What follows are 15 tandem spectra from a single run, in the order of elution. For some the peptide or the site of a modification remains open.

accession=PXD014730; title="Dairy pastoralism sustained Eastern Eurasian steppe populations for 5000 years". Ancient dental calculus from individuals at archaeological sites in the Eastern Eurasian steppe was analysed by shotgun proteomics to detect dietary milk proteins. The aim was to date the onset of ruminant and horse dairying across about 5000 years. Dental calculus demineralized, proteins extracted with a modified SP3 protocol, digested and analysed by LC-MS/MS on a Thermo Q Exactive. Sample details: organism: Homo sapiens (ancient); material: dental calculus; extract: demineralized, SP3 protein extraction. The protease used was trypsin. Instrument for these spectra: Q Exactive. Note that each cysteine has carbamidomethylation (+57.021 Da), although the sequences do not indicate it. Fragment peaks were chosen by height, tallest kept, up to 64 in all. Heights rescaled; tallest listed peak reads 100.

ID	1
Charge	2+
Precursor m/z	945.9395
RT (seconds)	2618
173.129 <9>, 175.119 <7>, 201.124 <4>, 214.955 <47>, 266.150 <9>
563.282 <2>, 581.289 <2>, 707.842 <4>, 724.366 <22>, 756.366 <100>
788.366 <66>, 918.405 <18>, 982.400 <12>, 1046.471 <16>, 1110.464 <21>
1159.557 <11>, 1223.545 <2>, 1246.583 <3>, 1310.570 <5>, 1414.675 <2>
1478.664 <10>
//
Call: SIDPPASIQGSM[Oxidation]EQQMR, probability 60%; alternatively SIDPPASIQGSMEQQM[Oxidation]R, probability 40%
These differ only in where the modification sits.
Interpreted peaks, taking the likeliest candidate: y14-CH4SO(2+) (756.37), y14(2+) (788.37), y9 (1110.46), y8-CH4SO (918.41), y8 (982.40), y13 (1478.66), int(PPA) (266.15), a2 (173.13), y1 (175.12), y11 (1310.57), b2 (201.12), y11-CH4SO (1246.58), y13-CH4SO (1414.68), b6-H2O (563.28), y10 (1223.55), b6 (581.29)

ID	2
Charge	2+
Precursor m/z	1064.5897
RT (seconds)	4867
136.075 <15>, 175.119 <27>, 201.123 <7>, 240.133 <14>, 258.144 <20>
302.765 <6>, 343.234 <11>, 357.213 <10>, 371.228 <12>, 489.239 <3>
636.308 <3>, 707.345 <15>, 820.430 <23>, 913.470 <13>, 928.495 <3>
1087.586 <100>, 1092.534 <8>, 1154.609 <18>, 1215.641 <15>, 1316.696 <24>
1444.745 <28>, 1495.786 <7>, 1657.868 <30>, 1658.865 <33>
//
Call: LSGLIGGAQTQPAILAFANER with an M+1 precursor, probability 90%
PTMs: none
Interpreted peaks: y1 (175.12), y7 (820.43), b3 (258.14), y6 (707.35), b3-H2O (240.13), b4 (371.23), a4 (343.23), b2 (201.12), y4 (489.24), y5 (636.31)

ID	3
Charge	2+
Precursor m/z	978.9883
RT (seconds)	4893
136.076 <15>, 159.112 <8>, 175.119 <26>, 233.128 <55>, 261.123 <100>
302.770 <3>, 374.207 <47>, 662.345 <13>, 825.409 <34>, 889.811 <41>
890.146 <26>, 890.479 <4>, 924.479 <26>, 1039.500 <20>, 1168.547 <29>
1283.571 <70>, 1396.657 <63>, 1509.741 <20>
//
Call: SVPYILDEDVYSETLGR with an M+1 precursor, probability 99%
PTMs: none
Interpreted peaks: int(PY) (261.12), y11 (1283.57), y12 (1396.66), int(PY-CO) (233.13), int(PYI) (374.21), y7 (825.41), y10 (1168.55), y1 (175.12), y8 (924.48), y13 (1509.74), y9 (1039.50), Y immonium (136.08), y6 (662.35), a2 (159.11)

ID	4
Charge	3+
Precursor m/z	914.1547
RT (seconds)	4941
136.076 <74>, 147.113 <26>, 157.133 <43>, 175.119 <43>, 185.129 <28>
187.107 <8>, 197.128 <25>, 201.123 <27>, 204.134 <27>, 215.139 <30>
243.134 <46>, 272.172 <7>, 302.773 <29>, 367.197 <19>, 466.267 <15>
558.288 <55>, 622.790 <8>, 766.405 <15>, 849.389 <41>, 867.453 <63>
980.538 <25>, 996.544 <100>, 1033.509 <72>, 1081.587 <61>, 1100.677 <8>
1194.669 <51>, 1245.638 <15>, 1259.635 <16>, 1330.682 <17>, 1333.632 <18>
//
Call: AIPMYRDALPTQ[Deamidated]SVLTITSNVVYGK with an M+2 precursor, probability 60%; alternatively AIPMYRDALPTQSVLTITSNVVYGK with an M+3 precursor, probability 25%
The extra dalton could be deamidation or an isotope peak.
Interpreted peaks, taking the likeliest candidate: Y immonium (136.08), y8 (867.45), y10 (1081.59), y11 (1194.67), a2 (157.13), int(LT) (215.14), b2 (185.13), y2 (204.13), y1 (147.11), y9 (980.54), int(LT-H2O) (197.13), y3 (367.20), b23-NH3(2+) (1259.64), y7 (766.41), y4 (466.27), y2-NH3 (187.11)

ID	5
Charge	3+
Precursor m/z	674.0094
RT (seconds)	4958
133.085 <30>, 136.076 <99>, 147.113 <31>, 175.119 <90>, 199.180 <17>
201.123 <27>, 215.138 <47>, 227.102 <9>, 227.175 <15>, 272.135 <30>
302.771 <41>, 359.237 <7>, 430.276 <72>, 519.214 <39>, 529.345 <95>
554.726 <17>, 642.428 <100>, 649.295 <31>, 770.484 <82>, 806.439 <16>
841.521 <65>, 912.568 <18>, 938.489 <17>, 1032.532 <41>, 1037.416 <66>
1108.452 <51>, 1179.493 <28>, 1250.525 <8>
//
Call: RN[Deamidated]ETFTGDDAAAQLVAALR, probability 98%
PTMs: deamidation on N2; Precursor mass error: +2.1 ppm
Interpreted peaks: y6 (642.43), y5 (529.35), y1 (175.12), y7 (770.48), y4 (430.28), b9 (1037.42), y8 (841.52), b10 (1108.45), b9(2+) (519.21), b5 (649.30), b2 (272.14), b11 (1179.49), y9 (912.57), b10(2+) (554.73), b12 (1250.53), y3 (359.24)

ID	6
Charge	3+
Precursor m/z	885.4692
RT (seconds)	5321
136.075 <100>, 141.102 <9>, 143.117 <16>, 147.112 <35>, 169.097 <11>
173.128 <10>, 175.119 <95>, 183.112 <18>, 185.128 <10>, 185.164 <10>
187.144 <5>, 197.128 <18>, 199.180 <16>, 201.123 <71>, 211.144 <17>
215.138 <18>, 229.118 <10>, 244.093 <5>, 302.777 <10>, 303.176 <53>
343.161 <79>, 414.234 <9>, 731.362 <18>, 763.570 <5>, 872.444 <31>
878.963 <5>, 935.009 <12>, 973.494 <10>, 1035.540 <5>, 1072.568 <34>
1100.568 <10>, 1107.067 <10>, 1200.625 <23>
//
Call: VENVEDVLGVGDKVQVELAEIDQR with an M+1 precursor, probability 90%
PTMs: none
Interpreted peaks: y1 (175.12), b3 (343.16), a2 (201.12), y2 (303.18), y9 (1072.57), y10 (1200.63), y6 (731.36), y17(2+) (935.01), int(LA) (185.13), b2 (229.12), y8 (973.49), int(EN) (244.09)

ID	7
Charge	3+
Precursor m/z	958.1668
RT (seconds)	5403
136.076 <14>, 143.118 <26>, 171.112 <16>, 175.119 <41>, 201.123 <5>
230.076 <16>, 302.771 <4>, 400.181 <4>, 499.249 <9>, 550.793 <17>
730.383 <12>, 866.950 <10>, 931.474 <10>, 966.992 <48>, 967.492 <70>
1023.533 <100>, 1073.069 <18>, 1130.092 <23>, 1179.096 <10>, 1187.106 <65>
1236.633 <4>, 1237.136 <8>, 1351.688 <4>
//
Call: AVDNVNNVIAEAIIGYDVRDQQAIDR with an M+1 precursor, probability 90%
PTMs: none
Interpreted peaks: y18(2+) (1023.53), y17(2+) M+1 (967.49), y21(2+) (1187.11), y17(2+) (966.99), y1 (175.12), a2 (143.12), y20(2+) (1130.09), y19(2+) (1073.07), y9(2+) (550.79), int(DN) (230.08), b2 (171.11), Y immonium (136.08), y6 (730.38), y15(2+) (866.95), y16(2+) (931.47), b5 (499.25), y22(2+) M+1 (1237.14), b4 (400.18), y22(2+) (1236.63)

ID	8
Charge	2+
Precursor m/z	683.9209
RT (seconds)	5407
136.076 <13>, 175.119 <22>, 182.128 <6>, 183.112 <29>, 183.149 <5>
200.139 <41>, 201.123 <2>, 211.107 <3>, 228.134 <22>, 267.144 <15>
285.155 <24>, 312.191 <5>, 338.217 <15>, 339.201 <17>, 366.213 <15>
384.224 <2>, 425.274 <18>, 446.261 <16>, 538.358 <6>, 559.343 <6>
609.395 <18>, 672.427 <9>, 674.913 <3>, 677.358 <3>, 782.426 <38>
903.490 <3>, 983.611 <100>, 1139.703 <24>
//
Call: QVGVPTILIALN[Deamidated]K, probability 95%
PTMs: deamidation on N12; Precursor mass error: +3.0 ppm
Interpreted peaks: y9 (983.61), a2 (200.14), b3 (285.16), y11 (1139.70), b2 (228.13), int(PTIL) (425.27), int(PTILIA) (609.40), y4 (446.26), b4-H2O (366.21), b3-H2O (267.14), y6 (672.43), int(PTILI) (538.36), y5 (559.34), int(PTI) (312.19), precursor-H2O(2+) (674.91), b2-NH3 (211.11), b4 (384.22)

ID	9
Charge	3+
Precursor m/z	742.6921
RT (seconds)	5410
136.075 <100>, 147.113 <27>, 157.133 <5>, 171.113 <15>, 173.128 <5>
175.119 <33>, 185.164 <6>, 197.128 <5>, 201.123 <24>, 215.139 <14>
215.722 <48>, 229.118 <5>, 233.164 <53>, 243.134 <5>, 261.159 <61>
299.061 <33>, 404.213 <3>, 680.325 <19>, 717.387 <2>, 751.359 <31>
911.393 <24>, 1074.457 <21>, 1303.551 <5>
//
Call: FLVALTNYGTAYCAFEDAAK with an M+1 precursor, probability 85%
PTMs: only the fixed ones
Interpreted peaks: Y immonium (136.08), b2 (261.16), a2 (233.16), y7 (751.36), y1 (147.11), y8 (911.39), y2-NH3 (201.12), y9 (1074.46), y6 (680.33), int(VA) (171.11), int(LT) (215.14), int(LT-H2O) (197.13), y12 (1303.55), y4 (404.21)

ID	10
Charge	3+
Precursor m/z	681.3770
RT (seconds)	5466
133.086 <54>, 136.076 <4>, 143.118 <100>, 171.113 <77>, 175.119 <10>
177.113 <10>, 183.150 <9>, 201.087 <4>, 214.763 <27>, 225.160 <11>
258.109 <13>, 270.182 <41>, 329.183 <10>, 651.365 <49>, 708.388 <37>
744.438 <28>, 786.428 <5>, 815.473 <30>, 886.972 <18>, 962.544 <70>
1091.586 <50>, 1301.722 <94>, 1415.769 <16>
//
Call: LVEEGVNPLEFAAEQLRK, probability 90%
PTMs: none; Precursor mass error: +12.1 ppm
Interpreted peaks: y11 (1301.72), y8 (962.54), y9 (1091.59), y11(2+) (651.37), y12(2+) (708.39), y7 (815.47), y6 (744.44), y12 (1415.77), int(EQ) (258.11), y14(2+) (786.43), int(AE) (201.09)

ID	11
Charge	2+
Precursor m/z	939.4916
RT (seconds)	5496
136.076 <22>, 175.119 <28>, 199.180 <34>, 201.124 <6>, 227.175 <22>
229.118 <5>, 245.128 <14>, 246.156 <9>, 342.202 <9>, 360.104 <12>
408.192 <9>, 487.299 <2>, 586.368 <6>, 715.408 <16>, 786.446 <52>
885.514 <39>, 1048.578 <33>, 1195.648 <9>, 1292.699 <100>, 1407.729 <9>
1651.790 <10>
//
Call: ILN[Deamidated]EDPFYVAEVIQAR, probability 98%
PTMs: deamidation on N3; Precursor mass error: +6.2 ppm
Interpreted peaks: y11 (1292.70), y7 (786.45), y8 (885.51), a2 (199.18), y9 (1048.58), y1 (175.12), b2 (227.18), Y immonium (136.08), y6 (715.41), int(PF) (245.13), int(N[Deamidated]ED) (360.10), y14 (1651.79), int(PFY) (408.19), y12 (1407.73), y2 (246.16), y10 (1195.65), b3 (342.20), int(LN[Deamidated]-CO) (201.12), y5 (586.37), int(LN[Deamidated]) (229.12), y4 (487.30)

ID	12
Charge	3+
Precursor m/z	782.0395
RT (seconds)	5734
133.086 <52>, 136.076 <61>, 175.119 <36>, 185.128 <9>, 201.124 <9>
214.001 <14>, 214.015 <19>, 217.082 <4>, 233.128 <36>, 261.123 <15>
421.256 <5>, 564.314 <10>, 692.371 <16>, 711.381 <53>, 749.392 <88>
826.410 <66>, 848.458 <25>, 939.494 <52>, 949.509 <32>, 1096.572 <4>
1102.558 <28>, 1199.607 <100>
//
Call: LSN[Deamidated]GEVTDAQEPYLDFFLER, probability 80%
Interpreted peaks: y9 (1199.61), y6 (826.41), Y immonium (136.08), y5 (711.38), y7 (939.49), int(PY-CO) (233.13), y1 (175.12), y8 (1102.56), int(PY) (261.12), y4 (564.31), b2 (201.12), int(TD) (217.08)

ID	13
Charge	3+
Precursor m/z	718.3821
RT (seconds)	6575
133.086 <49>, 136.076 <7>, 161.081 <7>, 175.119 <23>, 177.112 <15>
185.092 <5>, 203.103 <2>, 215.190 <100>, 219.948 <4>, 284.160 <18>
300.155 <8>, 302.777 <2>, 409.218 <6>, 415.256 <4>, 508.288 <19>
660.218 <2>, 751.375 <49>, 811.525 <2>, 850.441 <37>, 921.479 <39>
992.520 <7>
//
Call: TTVLLADIADFAAVNEVYAR with an M+1 precursor, probability 90%
PTMs: none
Interpreted peaks: y6 (751.38), y8 (921.48), y7 (850.44), y1 (175.12), y4 (508.29), b3-H2O (284.16), int(LAD) (300.16), Y immonium (136.08), y9 (992.52), y3 (409.22), b2-H2O (185.09), b4 (415.26), b2 (203.10)

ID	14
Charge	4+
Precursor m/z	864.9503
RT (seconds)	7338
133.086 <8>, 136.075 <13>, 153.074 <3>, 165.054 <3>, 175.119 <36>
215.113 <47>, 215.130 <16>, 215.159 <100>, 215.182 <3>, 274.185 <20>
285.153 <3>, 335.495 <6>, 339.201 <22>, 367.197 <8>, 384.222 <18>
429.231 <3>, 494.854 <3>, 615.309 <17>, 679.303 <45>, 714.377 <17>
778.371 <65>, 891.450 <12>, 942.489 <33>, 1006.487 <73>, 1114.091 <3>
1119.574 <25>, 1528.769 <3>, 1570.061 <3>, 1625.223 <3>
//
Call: QVGVPALLVALNKSDMVDDEELLDLVEM[Oxidation]EVR with an M+1 precursor, probability 85%
PTMs: oxidation on M28
Interpreted peaks: y8 (1006.49), y6 (778.37), y5 (679.30), y1 (175.12), y2 (274.19), b4 (384.22), y5-CH4SO (615.31), y6-CH4SO (714.38), y7 (891.45), b4-NH3 (367.20), b3 (285.15)

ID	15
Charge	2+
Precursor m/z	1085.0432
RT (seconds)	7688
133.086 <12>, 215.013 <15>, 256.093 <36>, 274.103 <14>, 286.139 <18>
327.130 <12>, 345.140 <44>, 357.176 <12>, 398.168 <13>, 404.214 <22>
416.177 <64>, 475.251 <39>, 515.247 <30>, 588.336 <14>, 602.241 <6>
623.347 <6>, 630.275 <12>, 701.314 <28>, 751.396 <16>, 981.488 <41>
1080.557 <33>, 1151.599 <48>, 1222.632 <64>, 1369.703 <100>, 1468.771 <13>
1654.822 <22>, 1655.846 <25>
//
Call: QTN[Deamidated]Q[Deamidated]RAEIHAACKAIEQAK, probability 35%; alternatively QTNQ[Deamidated]RAEIHAACKAIEQAK with an M+1 precursor, probability 5%; alternatively QTN[Deamidated]QR[Deamidated]AEIHAACKAIEQAK, probability 5%
Interpreted peaks, taking the likeliest candidate: b3 (345.14), y4 (475.25), b6 (701.31), y5 (588.34), y13 (1468.77), b5 (630.28), b3-H2O (327.13)